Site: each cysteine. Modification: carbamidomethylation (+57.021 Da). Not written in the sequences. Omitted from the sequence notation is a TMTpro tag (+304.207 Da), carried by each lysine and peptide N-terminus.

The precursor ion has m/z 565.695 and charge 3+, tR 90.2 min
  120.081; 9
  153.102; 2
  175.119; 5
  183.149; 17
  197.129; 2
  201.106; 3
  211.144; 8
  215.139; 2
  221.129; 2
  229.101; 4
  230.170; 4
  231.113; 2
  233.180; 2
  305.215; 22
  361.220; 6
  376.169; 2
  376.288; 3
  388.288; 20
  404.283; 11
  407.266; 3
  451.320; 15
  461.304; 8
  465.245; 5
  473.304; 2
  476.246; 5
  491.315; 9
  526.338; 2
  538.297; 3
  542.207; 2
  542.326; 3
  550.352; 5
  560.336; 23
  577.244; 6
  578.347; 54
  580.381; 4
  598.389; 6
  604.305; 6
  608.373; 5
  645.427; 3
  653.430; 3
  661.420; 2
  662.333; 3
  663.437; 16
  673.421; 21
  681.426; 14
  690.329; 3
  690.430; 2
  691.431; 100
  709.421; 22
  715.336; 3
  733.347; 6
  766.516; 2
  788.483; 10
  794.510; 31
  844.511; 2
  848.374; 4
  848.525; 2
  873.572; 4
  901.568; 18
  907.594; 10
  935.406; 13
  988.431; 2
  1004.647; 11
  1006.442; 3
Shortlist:
- VSSLPIIT[-18.0106]FK (prob. 90%)
Mods: dehydration on T8
Calculated monoisotopic mass: 1694.0628 Da
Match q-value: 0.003
Protein match: Cathepsin D (Ctsd, P24268)
Organism: Rattus norvegicus
Measured neutral mass: 1694.063 Da
Order taken from the database: none
Fragment ions: {"691.43": "b(4)", "578.35": "b(3)", "794.51": "y(4)", "560.34": "b(3)-H2O", "305.22": "intact tag", "673.42": "b(4)-H2O", "901.57": "b(6)", "183.15": "LP-CO internal", "663.44": "a(4)", "451.32": "y(1)", "681.43": "y(3)", "404.28": "b(1)", "1004.65": "y(6)", "788.48": "b(5)", "907.59": "y(5)", "120.08": "immonium F", "491.32": "b(2)", "211.14": "LP internal", "598.39": "y(2)", "550.35": "a(3)", "873.57": "a(6)", "580.38": "y(2)-H2O", "376.29": "a(1)", "407.27": "PIIT[-18.0106] internal", "231.11": "T[-18.0106]F internal", "473.30": "b(2)-H2O", "197.13": "IT[-18.0106] internal"}

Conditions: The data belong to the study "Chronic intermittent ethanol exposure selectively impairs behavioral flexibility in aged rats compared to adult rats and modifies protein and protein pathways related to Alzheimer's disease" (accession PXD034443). organism=Rattus norvegicus. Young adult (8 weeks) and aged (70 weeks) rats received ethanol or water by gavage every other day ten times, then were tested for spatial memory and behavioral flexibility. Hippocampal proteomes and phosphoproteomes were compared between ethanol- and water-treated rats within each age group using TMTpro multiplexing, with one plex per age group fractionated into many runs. The sample: material: hippocampus; time: aged (70 weeks old at start); tmt mix: ethanol gavage and water gavage rats; fraction: 1. Peptides were produced with trypsin as the protease. Note that the instrument was Q Exactive HF.